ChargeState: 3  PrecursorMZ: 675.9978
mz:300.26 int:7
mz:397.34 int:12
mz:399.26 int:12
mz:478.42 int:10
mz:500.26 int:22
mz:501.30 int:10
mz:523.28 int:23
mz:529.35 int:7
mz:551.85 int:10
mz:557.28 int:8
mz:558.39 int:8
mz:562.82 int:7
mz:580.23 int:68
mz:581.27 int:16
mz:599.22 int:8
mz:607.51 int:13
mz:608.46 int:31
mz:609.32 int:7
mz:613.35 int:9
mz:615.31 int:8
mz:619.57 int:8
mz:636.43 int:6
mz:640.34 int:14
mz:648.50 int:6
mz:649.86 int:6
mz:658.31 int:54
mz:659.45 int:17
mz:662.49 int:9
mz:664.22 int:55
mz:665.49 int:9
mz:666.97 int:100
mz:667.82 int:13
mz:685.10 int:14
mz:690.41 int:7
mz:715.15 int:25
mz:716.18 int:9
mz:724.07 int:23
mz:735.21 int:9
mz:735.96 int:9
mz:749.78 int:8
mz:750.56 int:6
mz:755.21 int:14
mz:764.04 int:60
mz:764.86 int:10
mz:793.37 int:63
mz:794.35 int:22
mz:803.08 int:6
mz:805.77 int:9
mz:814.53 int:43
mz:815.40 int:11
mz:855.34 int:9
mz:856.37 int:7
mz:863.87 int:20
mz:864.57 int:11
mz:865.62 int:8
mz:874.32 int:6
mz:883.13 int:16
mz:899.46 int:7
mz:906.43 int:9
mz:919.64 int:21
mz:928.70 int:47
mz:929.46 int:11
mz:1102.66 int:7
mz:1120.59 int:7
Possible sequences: {"AVEVTGTPTYTINVGNM[+15.9949]DK": "99%"}
Mods: oxidation on M17; Calculated monoisotopic mass: 2024.9725 Da; Mass error: -0.4 ppm; Share of listed intensity explained: 58%; Bond coverage: 12 of 18; Precursor neutral mass: 2024.972 Da; Stretches of unproven order: A1-V2, T9-T11, N13-V14, N16-M17, D18-K19
Annotation:
y4	523.28
y5	580.23
y7	793.37
y7^2+	397.34
y8	906.43
y11^2+	636.43
y12^2+	685.10
y13^2+	735.21
y14^2+	764.04
y15^2+	814.53
y16^2+	863.87
y17^2+	928.70
b3	300.26
b4	399.26
b5	500.26
b6	557.28
b7	658.31
b11	1120.59
b14^2+	724.07
b17^2+	883.13
b7-H2O	640.34
b11-H2O^2+	551.85
b12-H2O^2+	608.46
b13-H2O^2+	665.49
a6	529.35
b5 isotope	501.30
y5 isotope	581.27
b7 isotope	659.45
y7 isotope	794.35

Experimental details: Species listed for the study: Bathymodiolus thermophilus and Bathymodiolus azoricus. The proteins were cleaved with trypsin. Fragments were measured at unit resolution, so match them within 0.5 m/z.